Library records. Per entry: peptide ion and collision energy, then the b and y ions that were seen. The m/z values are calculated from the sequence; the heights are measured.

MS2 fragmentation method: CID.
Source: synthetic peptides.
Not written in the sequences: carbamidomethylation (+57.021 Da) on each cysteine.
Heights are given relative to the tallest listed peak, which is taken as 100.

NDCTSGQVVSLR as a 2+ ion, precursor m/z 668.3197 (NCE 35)
	230.077[5] [b2]
	288.203[8] [y2]
	375.235[100] [y3]
	390.108[15] [b3]
	423.246[1] [y8++]
	474.303[53] [y4]
	491.155[10] [b4]
	553.785[44] [y10++]
	573.372[27] [y5]
	578.188[7] [b5]
	611.298[9] [y11++]
	635.209[4] [b6]
	701.430[9] [y6]
	758.452[36] [y7]
	763.268[12] [b7]
	845.484[68] [y8]
	862.336[24] [b8]
	946.532[42] [y9]
	961.404[63] [b9]
	1048.436[7] [b10]
	1106.562[15] [y10]
	1161.521[8] [b11]
	1221.589[1] [y11]

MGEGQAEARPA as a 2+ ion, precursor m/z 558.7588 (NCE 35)
	187.108[32] [y2]
	189.069[5] [b2]
	272.148[4] [y5++]
	318.112[23] [b3]
	343.209[30] [y3]
	371.696[6] [y7++]
	375.133[11] [b4]
	400.206[2] [y8++]
	414.246[42] [y4]
	464.728[27] [y9++]
	465.709[31] [b9++]
	493.239[18] [y10++]
	503.192[59] [b5]
	514.235[30] [b10++]
	543.289[86] [y5]
	574.229[15] [b6]
	614.326[72] [y6]
	703.272[20] [b7]
	742.384[20] [y7]
	774.309[17] [b8]
	799.406[45] [y8]
	928.448[7] [y9]
	930.410[100] [b9]
	985.470[11] [y10]

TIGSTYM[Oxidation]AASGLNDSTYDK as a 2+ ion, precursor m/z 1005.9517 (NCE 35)
	359.193[1] [b4]
	425.203[6] [y3]
	460.240[1] [b5]
	506.733[1] [y9++]
	526.251[7] [y4]
	550.249[1] [y10++]
	585.767[1] [y11++]
	613.283[17] [y5]
	621.286[1] [y12++]
	623.304[3] [b6]
	694.804[2] [y13++]
	728.310[15] [y6]
	770.339[3] [b7]
	776.335[3] [y14++]
	826.859[3] [y15++]
	841.376[5] [b8]
	842.353[43] [y7]
	870.375[4] [y16++]
	898.886[51] [y17++]
	912.413[11] [b9]
	955.428[19] [y18++]
	955.437[19] [y8]
	1012.458[41] [y9]
	1056.467[2] [b11]
	1099.490[100] [y10]
	1169.551[9] [b12]
	1170.527[55] [y11]
	1241.564[51] [y12]
	1283.594[5] [b13]
	1388.600[36] [y13]
	1398.621[12] [b14]
	1485.653[3] [b15]
	1551.663[20] [y14]
	1586.700[4] [b16]
	1652.711[9] [y15]
	1739.743[2] [y16]
	1749.764[4] [b17]
	1796.764[8] [y17]
	1864.791[6] [b18]

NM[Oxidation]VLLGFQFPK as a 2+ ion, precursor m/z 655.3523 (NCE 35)
	244.166[11] [y2]
	262.086[24] [b2]
	361.154[29] [b3]
	362.195[4] [y6++]
	391.234[22] [y3]
	474.238[34] [b4]
	475.279[5] [y8++]
	519.293[14] [y4]
	587.322[45] [b5]
	598.331[4] [y10++]
	644.344[9] [b6]
	666.361[18] [y5]
	723.382[100] [y6]
	791.412[10] [b7]
	836.466[60] [y7]
	919.471[16] [b8]
	949.551[49] [y8]
	1048.619[46] [y9]
	1066.539[23] [b9]
	1163.592[2] [b10]

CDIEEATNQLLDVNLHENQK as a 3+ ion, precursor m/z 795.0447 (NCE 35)
	275.171[2] [y2]
	276.065[19] [b2]
	328.162[2] [y5++]
	389.149[29] [b3]
	389.214[29] [y3]
	491.259[4] [y8++]
	518.192[16] [b4]
	518.257[16] [y4]
	548.773[15] [y9++]
	647.234[8] [b5]
	655.316[11] [y5]
	718.271[13] [b6]
	768.400[20] [y6]
	782.908[25] [y13++]
	819.319[6] [b7]
	833.431[51] [y14++]
	868.950[78] [y15++]
	882.443[11] [y7]
	933.362[63] [b8]
	933.439[63] [b16++]
	933.471[63] [y16++]
	981.511[6] [y8]
	997.960[69] [b17++]
	997.993[69] [y17++]
	1054.535[100] [y18++]
	1054.981[100] [b18++]
	1061.420[12] [b9]
	1096.538[10] [y9]
	1112.048[4] [y19++]
	1174.505[2] [b10]
	1209.622[9] [y10]
	1287.589[2] [b11]
	1322.706[3] [y11]
	1402.615[3] [b12]
	1450.765[1] [y12]
	1501.684[1] [b13]
	1728.811[1] [b15]

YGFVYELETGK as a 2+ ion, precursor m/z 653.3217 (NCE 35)
	204.134[1] [y2]
	221.092[5] [b2]
	305.182[7] [y3]
	368.160[31] [b3]
	420.211[1] [y7++]
	434.225[9] [y4]
	467.229[17] [b4]
	543.279[8] [y9++]
	547.309[11] [y5]
	571.790[1] [y10++]
	630.292[9] [b5]
	676.351[20] [y6]
	759.335[4] [b6]
	839.415[100] [y7]
	872.419[6] [b7]
	938.483[37] [y8]
	1001.461[5] [b8]
	1085.551[12] [y9]
	1102.509[2] [b9]
	1142.573[5] [y10]
	1159.531[1] [b10]

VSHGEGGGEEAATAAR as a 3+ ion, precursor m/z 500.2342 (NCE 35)
	159.100[1] [y3++]
	162.587[1] [b3++]
	175.119[2] [y1]
	187.108[4] [b2]
	191.098[1] [b4++]
	209.624[2] [y4++]
	245.143[3] [y5++]
	246.156[14] [y2]
	255.619[1] [b5++]
	280.661[2] [y6++]
	284.130[1] [b6++]
	317.193[34] [y3]
	324.167[2] [b3]
	341.151[1] [b8++]
	345.182[5] [y7++]
	381.188[1] [b4]
	405.672[30] [b9++]
	409.704[3] [y8++]
	418.241[79] [y4]
	438.215[4] [y9++]
	470.194[100] [b10++]
	489.278[92] [y5]
	495.236[2] [y11++]
	505.712[22] [b11++]
	510.231[4] [b5]
	541.231[66] [b12++]
	559.757[3] [y12++]
	560.315[33] [y6]
	567.252[2] [b6]
	588.268[2] [y13++]
	591.755[30] [b13++]
	624.274[5] [b7]
	627.273[14] [b14++]
	656.797[4] [y14++]
	662.792[4] [b15++]
	681.295[6] [b8]
	689.358[10] [y7]
	700.313[3] [y15++]
	810.338[17] [b9]
	932.443[1] [y10]
	939.380[10] [b10]
	1010.417[3] [b11]
	1081.454[1] [b12]

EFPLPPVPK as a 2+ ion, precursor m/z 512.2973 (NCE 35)
	147.113[1] [y1]
	244.166[6] [y2]
	269.173[1] [y5++]
	277.118[12] [b2]
	325.715[1] [y6++]
	343.234[1] [y3]
	374.171[100] [b3]
	374.242[100] [y7++]
	440.287[3] [y4]
	447.776[1] [y8++]
	487.255[4] [b4]
	537.340[86] [y5]
	584.308[1] [b5]
	650.424[2] [y6]
	681.361[1] [b6]
	747.476[35] [y7]
	780.429[3] [b7]
	877.482[2] [b8]

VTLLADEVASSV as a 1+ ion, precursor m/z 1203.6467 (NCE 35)
	363.187[1] [y4]
	427.292[1] [b4]
	462.256[1] [y5]
	498.329[4] [b5]
	591.298[2] [y6]
	613.356[6] [b6]
	706.325[8] [y7]
	742.398[30] [b7]
	777.362[7] [y8]
	841.467[82] [b8]
	890.447[6] [y9]
	912.504[100] [b9]
	999.536[63] [b10]
	1003.531[6] [y10]
	1086.568[73] [b11]
	1104.578[2] [y11]

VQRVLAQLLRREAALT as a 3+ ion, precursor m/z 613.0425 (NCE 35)
	228.134[7] [b2]
	233.150[5] [y2]
	242.156[2] [b4++]
	298.698[2] [b5++]
	304.187[1] [y3]
	334.216[1] [b6++]
	375.224[1] [y4]
	384.235[14] [b3]
	398.245[6] [b7++]
	408.738[2] [y7++]
	454.787[7] [b8++]
	465.280[7] [y8++]
	483.304[10] [b4]
	504.266[8] [y5]
	511.329[2] [b9++]
	521.822[7] [y9++]
	589.380[19] [b10++]
	621.370[7] [y11++]
	660.367[11] [y6]
	667.425[21] [b6]
	667.431[21] [b11++]
	677.912[39] [y12++]
	727.446[100] [y13++]
	767.470[11] [b13++]
	795.484[70] [b7]
	802.989[14] [b14++]
	805.497[10] [y14++]
	816.469[5] [y7]
	859.531[20] [b15++]
	869.526[3] [y15++]
	908.568[6] [b8]
	929.553[1] [y8]
	1021.652[2] [b9]
	1042.637[1] [y9]
	1177.753[1] [b10]

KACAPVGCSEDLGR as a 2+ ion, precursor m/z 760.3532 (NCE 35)
	232.140[3] [y2]
	345.224[24] [y3]
	360.170[2] [b3]
	418.682[1] [y7++]
	431.207[13] [b4]
	447.193[1] [y8++]
	460.251[5] [y4]
	466.210[1] [b9++]
	496.727[1] [y9++]
	528.260[1] [b5]
	545.253[15] [y10++]
	580.772[5] [y11++]
	588.245[2] [b11++]
	589.294[7] [y5]
	627.328[7] [b6]
	660.787[3] [y12++]
	673.297[1] [b13++]
	676.326[6] [y6]
	684.350[1] [b7]
	696.306[8] [y13++]
	836.357[5] [y7]
	844.380[2] [b8]
	893.378[27] [y8]
	931.412[1] [b9]
	992.447[5] [y9]
	1060.455[4] [b10]
	1089.499[100] [y10]
	1160.536[22] [y11]
	1175.482[35] [b11]
	1288.566[3] [b12]
	1320.567[12] [y12]
	1345.588[2] [b13]
	1391.604[13] [y13]

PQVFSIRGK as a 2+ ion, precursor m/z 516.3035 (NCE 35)
	147.113[1] [y1]
	204.134[1] [y2]
	226.119[58] [b2]
	237.163[1] [y4++]
	325.187[33] [b3]
	354.214[1] [y6++]
	360.235[6] [y3]
	403.748[3] [y7++]
	414.740[2] [b7++]
	443.251[3] [b8++]
	467.777[18] [y8++]
	472.255[11] [b4]
	473.319[9] [y4]
	559.287[2] [b5]
	560.352[23] [y5]
	672.372[1] [b6]
	707.420[78] [y6]
	806.488[100] [y7]
	828.473[7] [b7]
	885.494[2] [b8]
	934.547[6] [y8]

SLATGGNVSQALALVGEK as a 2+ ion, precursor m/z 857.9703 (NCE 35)
	272.160[1] [b3]
	276.155[1] [y2]
	333.177[33] [y3]
	373.208[4] [b4]
	430.230[2] [b5]
	432.245[20] [y4]
	464.777[1] [y9++]
	487.251[1] [b6]
	508.293[1] [y10++]
	545.329[26] [y5]
	601.294[3] [b7]
	614.848[1] [y12++]
	616.366[34] [y6]
	643.359[1] [y13++]
	700.362[22] [b8]
	722.394[34] [y15++]
	729.451[16] [y7]
	757.912[39] [y16++]
	787.394[3] [b9]
	800.488[22] [y8]
	814.454[1] [y17++]
	915.453[4] [b10]
	928.546[16] [y9]
	986.490[6] [b11]
	1015.578[100] [y10]
	1099.574[9] [b12]
	1114.647[21] [y11]
	1170.611[7] [b13]
	1228.690[9] [y12]
	1283.695[7] [b14]
	1285.711[15] [y13]
	1342.733[19] [y14]
	1382.764[16] [b15]
	1439.785[1] [b16]
	1443.780[5] [y15]
	1514.817[2] [y16]
	1568.828[2] [b17]